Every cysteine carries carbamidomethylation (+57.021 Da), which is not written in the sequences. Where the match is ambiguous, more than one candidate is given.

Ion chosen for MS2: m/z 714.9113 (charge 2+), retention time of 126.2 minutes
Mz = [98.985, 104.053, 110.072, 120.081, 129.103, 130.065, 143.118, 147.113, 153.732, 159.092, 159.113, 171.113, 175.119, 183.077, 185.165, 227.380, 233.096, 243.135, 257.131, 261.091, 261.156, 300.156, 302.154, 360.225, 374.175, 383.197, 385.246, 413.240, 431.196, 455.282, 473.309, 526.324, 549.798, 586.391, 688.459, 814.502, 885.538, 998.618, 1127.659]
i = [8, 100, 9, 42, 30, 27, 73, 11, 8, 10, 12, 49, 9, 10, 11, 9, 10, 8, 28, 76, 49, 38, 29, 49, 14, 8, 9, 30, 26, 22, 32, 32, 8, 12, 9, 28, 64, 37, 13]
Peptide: GIMEIADIILVNK
Confidence: confident
Monoisotopic mass: 1427.8058 Da
From protein: LAO/AO transport system ATPase (Pden_2431, A1B4S4)
Protein positions: 181-193
Protein's organism: Paracoccus denitrificans
Measured neutral mass: 1427.808 Da
Interpreted peaks: 104.05: imm. M, 129.10: y1-H2O, 143.12: a2, 147.11: y1, 171.11: b2, 233.10: internal ME-CO, 243.14: internal EI, 261.09: internal ME, 261.16: y2, 300.16: internal IAD, 302.15: b3, 360.23: y3, 374.18: internal IME, 413.24: internal IADI, 431.20: b4, 473.31: y4, 586.39: y5, 814.50: y7, 885.54: y8, 998.62: y9, 1127.66: y10

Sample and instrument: Sample: Paracoccus denitrificans PD1222. Sample details: strain: PD1222; material: cells; time: mid-exponential phase; extract: SDS lysate, tryptic peptides (SP3). The peptides come from proteins digested with trypsin. Data acquired on Q Exactive.